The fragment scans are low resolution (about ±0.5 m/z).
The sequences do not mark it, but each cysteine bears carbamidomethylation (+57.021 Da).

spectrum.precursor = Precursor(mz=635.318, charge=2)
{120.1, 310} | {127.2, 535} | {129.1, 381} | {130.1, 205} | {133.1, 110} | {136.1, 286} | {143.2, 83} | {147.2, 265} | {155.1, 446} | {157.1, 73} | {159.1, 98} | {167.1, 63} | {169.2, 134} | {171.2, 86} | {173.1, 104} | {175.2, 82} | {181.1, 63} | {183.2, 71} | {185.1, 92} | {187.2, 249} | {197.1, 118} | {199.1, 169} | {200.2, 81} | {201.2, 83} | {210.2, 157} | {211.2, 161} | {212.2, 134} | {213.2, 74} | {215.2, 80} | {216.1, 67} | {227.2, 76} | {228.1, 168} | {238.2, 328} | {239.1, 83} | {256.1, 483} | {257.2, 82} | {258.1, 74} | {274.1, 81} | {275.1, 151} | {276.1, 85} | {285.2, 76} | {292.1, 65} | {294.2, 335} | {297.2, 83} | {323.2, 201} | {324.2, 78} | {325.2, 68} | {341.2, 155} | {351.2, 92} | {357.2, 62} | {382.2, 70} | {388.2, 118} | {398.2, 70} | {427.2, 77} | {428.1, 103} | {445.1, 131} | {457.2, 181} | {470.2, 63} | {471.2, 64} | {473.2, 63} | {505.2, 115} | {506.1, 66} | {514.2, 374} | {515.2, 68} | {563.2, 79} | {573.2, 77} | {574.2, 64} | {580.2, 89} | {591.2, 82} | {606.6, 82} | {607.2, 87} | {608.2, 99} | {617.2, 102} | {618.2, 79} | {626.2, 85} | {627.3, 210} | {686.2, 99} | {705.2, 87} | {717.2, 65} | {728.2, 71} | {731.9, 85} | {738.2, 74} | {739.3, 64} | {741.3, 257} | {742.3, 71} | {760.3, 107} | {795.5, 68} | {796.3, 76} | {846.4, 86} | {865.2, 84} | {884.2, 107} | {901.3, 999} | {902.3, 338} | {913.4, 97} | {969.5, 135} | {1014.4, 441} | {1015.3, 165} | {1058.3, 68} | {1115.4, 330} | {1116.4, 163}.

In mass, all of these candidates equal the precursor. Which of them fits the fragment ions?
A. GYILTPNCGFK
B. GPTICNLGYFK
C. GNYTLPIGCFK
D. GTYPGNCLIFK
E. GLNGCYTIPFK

B, GPTICNLGYFK. The matched b and y ions number 4 for A, 12 for B, 3 for C, 6 for D and 5 for E.

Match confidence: 0.99
Matched peaks:
120.1: Imm-F
127.2: a2
129.1: y1-H2O
136.1: Imm-Y
147.2: y1
155.1: b2
228.1: a3
238.2: b3-H2O
256.1: b3
294.2: y2
341.2: a4
351.2: b4-H2O
457.2: y3
514.2: y4
515.2: y4 isotope
627.3: y5
728.2: a7
738.2: b7-H2O
741.3: y6
742.3: y6 isotope
795.5: b8-H2O
796.3: b8-NH3
901.3: y7
902.3: y7 isotope
1014.4: y8
1015.3: y8 isotope
1115.4: y9
1116.4: y9 isotope